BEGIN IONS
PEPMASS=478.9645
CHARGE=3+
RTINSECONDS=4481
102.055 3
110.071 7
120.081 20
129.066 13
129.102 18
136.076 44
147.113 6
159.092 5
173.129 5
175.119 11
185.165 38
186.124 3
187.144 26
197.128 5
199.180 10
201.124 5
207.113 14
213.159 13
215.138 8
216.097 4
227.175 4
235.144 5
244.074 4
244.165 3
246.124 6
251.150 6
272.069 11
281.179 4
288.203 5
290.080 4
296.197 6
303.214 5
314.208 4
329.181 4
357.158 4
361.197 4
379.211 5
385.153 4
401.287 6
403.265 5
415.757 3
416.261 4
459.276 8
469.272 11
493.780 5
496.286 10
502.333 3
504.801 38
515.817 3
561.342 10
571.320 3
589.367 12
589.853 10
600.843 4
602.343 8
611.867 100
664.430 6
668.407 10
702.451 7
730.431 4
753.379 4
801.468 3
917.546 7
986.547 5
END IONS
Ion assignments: 175.119 (y(1)), 571.320 (y(5)), 504.801 (y(9)(2+)), 561.342 (y(10)(2+)), 611.867 (y(11)(2+)), 668.407 (y(12)(2+)), 213.159 (b(2)), 314.208 (b(3)), 496.286 (y(9)-NH3(2+)), 296.197 (b(3)-H2O), 185.165 (a(2))
Sequences that fit:
- VITLPALRPTTPR - 99%
Formula: C65H115N19O17 | Calculated monoisotopic mass: 1433.8718 Da | Precursor error: -0.1 ppm | Explained intensity: 38% | Bonds covered: 6 of 12 | Protein: Fibronectin type-III domain-containing protein (NEMVEDRAFT_v1g242500, A7S317) | Residues: 98-110 | Observed mass: 1433.872 Da | Residues the ladder does not order: P5-R8, P9-P12
Probably co-isolated: EC(+57.02)ILSGALSVAGKK (3+, m/z 478.27): 147.113 (y(1)), 290.080 (b(2)), 403.265 (y(4)), 502.333 (y(5)), 589.367 (y(6)), 702.451 (y(7)), 917.546 (y(10))

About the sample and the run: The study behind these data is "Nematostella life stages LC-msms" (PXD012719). Sampled organism(s): Nematostella vectensis. Enzymatic digestion was performed using trypsin. Run on Q Exactive, fragmented with HCD.